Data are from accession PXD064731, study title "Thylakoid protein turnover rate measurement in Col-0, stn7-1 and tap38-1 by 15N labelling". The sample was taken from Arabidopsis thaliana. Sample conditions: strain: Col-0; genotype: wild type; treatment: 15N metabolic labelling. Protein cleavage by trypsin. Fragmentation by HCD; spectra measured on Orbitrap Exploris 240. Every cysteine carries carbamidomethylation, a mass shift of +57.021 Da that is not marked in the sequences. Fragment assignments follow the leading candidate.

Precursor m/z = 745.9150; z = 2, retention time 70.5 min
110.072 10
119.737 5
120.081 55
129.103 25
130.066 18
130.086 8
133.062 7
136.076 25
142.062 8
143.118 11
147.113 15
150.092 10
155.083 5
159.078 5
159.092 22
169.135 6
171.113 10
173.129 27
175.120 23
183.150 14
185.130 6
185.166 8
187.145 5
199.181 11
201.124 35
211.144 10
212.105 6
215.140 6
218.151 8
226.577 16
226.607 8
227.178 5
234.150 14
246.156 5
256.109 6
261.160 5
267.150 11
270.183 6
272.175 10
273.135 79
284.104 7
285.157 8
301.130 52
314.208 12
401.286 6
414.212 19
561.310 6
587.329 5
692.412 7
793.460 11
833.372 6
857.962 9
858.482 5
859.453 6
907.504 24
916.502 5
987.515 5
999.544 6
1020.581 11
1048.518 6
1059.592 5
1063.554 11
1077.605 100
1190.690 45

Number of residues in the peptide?
13 residues long.

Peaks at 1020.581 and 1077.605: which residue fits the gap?
Spacing 57.024 -> glycine (G), residue mass 57.021.

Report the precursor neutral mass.
1489.815 Da [(m/z − 1.00728) × 2].

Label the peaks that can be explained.
y1 = 175.12 | y3 = 401.29 | y6 = 692.41 | y7 = 793.46 | y8 = 907.50 | y9 = 1020.58 | y10 = 1077.61 | y11 = 1190.69 | b2 = 301.13 | b3 = 414.21 | y10-H2O = 1059.59 | y11-NH3^2+ = 587.33 | b2-NH3 = 284.10 | a2 = 273.14 | internal IG-CO = 143.12 | internal TG = 159.08 | internal IG = 171.11 | internal LL-CO = 199.18 | internal LL = 227.18 | internal FL = 261.16 | internal GLN = 285.16 | immonium F = 120.08 | immonium W = 159.09

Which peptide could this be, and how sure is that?
* NWIGLNTGSFLLR | 99%